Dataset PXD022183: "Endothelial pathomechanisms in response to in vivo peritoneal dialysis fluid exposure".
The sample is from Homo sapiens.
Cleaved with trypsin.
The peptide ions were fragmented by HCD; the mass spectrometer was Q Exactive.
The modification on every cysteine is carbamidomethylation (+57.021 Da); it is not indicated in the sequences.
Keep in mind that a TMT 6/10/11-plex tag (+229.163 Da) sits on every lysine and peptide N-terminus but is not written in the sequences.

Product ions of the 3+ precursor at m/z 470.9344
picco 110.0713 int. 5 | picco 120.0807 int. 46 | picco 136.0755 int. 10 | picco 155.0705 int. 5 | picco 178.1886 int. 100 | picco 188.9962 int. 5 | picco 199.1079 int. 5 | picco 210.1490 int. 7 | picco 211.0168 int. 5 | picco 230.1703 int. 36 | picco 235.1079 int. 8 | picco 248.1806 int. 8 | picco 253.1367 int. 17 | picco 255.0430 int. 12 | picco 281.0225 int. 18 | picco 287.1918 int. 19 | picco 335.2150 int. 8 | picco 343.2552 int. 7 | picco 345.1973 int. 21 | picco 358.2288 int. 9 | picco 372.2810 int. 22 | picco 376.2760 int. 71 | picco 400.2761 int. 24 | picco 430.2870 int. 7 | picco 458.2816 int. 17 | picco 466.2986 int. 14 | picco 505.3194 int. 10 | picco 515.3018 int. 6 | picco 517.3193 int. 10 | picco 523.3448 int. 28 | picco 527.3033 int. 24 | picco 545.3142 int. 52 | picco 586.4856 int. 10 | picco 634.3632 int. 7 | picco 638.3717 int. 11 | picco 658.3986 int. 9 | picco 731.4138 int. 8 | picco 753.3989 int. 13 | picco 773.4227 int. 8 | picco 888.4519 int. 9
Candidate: DLSLDDFK (almost certain, 99%)
Calculated mass: 1409.7808 Da | Explained intensity: 51% | Source protein: Thioredoxin-dependent peroxide reductase, mitochondrial (PRDX3, P30048) | Protein's organism: Homo sapiens | Observed mass: 1409.781 Da
Annotated peaks:
  376.2760 y1
  523.3448 y2
  638.3717 y3
  753.3989 y4
  345.1973 b1
  458.2816 b2
  545.3142 b3
  658.3986 b4
  773.4227 b5
  888.4519 b6
  527.3033 b3-H2O
  430.2870 a2
  517.3193 a3
  120.0807 imm. F
  230.1703 tag ion